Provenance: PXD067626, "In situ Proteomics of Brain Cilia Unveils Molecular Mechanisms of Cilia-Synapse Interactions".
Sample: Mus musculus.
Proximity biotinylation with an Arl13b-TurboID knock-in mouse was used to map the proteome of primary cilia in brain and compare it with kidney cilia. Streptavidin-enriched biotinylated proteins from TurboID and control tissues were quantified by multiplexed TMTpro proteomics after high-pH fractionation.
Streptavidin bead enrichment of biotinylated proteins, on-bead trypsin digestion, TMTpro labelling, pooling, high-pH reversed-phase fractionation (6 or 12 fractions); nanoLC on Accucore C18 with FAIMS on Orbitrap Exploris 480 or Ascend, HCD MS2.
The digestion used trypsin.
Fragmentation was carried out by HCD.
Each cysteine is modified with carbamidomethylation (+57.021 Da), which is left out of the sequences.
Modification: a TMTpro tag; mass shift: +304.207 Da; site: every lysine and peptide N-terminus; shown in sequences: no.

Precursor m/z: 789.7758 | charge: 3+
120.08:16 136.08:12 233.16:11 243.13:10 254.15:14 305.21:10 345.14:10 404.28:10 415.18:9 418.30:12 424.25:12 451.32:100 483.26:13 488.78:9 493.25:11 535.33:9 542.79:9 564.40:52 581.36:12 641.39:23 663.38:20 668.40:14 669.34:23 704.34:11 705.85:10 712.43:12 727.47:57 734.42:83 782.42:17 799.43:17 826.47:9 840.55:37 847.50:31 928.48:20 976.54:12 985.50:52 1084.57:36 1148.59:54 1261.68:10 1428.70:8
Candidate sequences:
* LYSMEGVGTDAVIYLK | 0.99
Formula: C96[13C]14H177N19[15N]4O31S | Monoisotopic mass: 2366.3053 Da | Error: +0.1 ppm | Measured neutral mass: 2366.306 Da | Order taken from the database: G8-A11
Fragment assignments: y1 = 451.32, y2 = 564.40, y3 = 727.47, y4 = 840.55, b1 = 418.30, b2 = 581.36, b3 = 668.40, b4 = 799.43, b5 = 928.48, b6 = 985.50, b7 = 1084.57, b11 = 1428.70, int. GTDA = 345.14, immonium Y = 136.08, tag ion = 305.21